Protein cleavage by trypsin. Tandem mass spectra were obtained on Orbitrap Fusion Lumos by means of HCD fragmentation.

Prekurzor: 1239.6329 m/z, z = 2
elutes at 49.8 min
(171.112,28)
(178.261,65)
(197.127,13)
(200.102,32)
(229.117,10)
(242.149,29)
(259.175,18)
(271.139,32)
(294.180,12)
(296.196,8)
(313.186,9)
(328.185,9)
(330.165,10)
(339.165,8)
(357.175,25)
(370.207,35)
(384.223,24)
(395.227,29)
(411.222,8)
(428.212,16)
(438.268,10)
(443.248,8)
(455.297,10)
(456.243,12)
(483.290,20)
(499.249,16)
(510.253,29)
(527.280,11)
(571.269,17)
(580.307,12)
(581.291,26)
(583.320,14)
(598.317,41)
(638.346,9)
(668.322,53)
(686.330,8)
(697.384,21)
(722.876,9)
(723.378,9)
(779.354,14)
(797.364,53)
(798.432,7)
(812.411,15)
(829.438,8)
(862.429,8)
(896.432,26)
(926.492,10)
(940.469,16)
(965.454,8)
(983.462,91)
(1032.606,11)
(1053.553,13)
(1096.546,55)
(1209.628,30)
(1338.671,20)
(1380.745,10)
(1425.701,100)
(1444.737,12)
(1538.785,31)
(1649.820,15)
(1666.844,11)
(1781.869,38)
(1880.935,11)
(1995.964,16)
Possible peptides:
1. VAAQLDVDQISEIISVESADTFK	99%
Theoretical neutral mass: 2477.2537 Da | Matched intensity: 79% | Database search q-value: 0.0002
Assigned peaks:
* 1425.701 = y13
* 983.462 = y9
* 1096.546 = y10
* 668.322 = y6
* 797.364 = y7
* 598.317 = b6
* 1781.869 = y16
* 370.207 = b4
* 200.102 = int AQ
* 271.139 = int AAQ
* 1538.785 = y14
* 1209.628 = y11
* 510.253 = y4
* 395.227 = y3
* 242.149 = b3
* 171.112 = b2
* 581.291 = y5
* 896.432 = y8
* 357.175 = int QLD
* 384.223 = int AAQL
* 697.384 = b7
* 483.290 = b5
* 1338.671 = y12
* 940.469 = b9
* 1995.964 = y18
* 428.212 = int AQLD
* 1649.820 = y15-NH3
* 812.411 = b8
* 779.354 = y7-H2O
* 1053.553 = b10
* 456.243 = int QLDV
* 294.180 = y2
* 580.307 = b6-H2O
* 1666.844 = y15
* 1880.935 = y17
* 330.165 = int ISE
* 229.117 = int LD
* 455.297 = a5
* 328.185 = int LDV
* 313.186 = int AQL
* 965.454 = y9-H2O
* 443.248 = int ISEI